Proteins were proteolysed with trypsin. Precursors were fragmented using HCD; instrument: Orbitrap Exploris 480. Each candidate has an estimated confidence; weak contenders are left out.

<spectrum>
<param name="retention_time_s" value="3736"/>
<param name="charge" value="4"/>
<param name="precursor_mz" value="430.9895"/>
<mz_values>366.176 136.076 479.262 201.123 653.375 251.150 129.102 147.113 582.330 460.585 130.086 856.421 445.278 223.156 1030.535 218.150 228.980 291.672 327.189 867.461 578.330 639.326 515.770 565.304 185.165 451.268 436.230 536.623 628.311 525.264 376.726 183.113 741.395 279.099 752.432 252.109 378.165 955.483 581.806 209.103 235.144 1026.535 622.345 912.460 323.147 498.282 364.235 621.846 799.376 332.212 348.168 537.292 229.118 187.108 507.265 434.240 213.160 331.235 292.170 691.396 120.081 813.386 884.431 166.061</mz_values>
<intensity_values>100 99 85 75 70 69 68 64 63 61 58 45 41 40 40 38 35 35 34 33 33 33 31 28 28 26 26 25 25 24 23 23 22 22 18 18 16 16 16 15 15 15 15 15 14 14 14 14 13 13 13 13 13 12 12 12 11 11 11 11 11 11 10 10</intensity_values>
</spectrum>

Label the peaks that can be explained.
y1 147.113
y2 218.150
y3 331.235
y4 445.278
y5 582.330
y5(2+) 291.672
y6 653.375
y6(2+) 327.189
y7 752.432
y7(2+) 376.726
y8 867.461
y8(2+) 434.240
y9 1030.535
y9(2+) 515.770
y10(2+) 565.304
y11(2+) 621.846
y12(3+) 460.585
y13(3+) 498.282
y14(3+) 536.623
b2 229.118
b4 479.262
y1-H2O 129.102
y1-NH3 130.086
a2 201.123
a4 451.268
internal-IV-CO 185.165
internal-AH 209.103
internal-IV 213.160
internal-LH-CO 223.156
internal-LH 251.150
internal-HN 252.109
internal-YD 279.099
internal-AHN 323.147
internal-LHI 364.235
internal-DLH 366.176
internal-VYD 378.165
internal-AHNI 436.230
imm Y 136.076
y11(2+) iso1 622.345

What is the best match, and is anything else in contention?
LDLHIVYDVAHNIAK
Match confidence: very strong

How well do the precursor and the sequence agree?
Calculated m/z 430.9900 implies an error of -1.1 ppm.

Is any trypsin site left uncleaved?
Missed sites: 0.

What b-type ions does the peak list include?
b2 and b4.